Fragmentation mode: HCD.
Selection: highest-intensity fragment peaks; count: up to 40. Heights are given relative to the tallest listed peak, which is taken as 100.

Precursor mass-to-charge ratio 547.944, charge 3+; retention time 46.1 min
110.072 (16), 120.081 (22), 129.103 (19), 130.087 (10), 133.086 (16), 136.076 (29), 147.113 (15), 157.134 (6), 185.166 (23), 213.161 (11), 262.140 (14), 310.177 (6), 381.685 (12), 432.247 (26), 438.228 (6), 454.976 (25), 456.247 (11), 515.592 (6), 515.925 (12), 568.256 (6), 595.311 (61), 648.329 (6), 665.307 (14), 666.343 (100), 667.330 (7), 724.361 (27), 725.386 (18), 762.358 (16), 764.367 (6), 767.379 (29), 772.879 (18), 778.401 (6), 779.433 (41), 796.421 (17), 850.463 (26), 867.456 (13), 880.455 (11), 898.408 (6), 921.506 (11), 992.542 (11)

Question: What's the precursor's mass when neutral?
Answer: 1640.810 Da, found by subtracting 1.00728 from the m/z and multiplying the difference by 3.

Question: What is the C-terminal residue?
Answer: It is lysine (K).

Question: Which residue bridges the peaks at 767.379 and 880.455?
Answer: The distance between the peaks is 113.076, which fits the residue mass of leucine or isoleucine (L/I), 113.084.

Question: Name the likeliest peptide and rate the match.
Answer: PPPGFEHITPMQYK (99%)

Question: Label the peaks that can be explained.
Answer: imm(Y) at 136.076, y(6) at 767.379, y(12)++ at 724.361, imm(F) at 120.081, y(1)-H2O at 129.103, y(13)++ at 772.879, b(7) at 762.358, imm(H) at 110.072, y(1) at 147.113, PPGFEH internal at 665.307, b(7)++ at 381.685, y(7) at 880.455, y(1)-NH3 at 130.087, y(2) at 310.177, y(13)-NH3++ at 764.367, y(13)+++ at 515.592, y(3) at 438.228, PGFEH internal at 568.256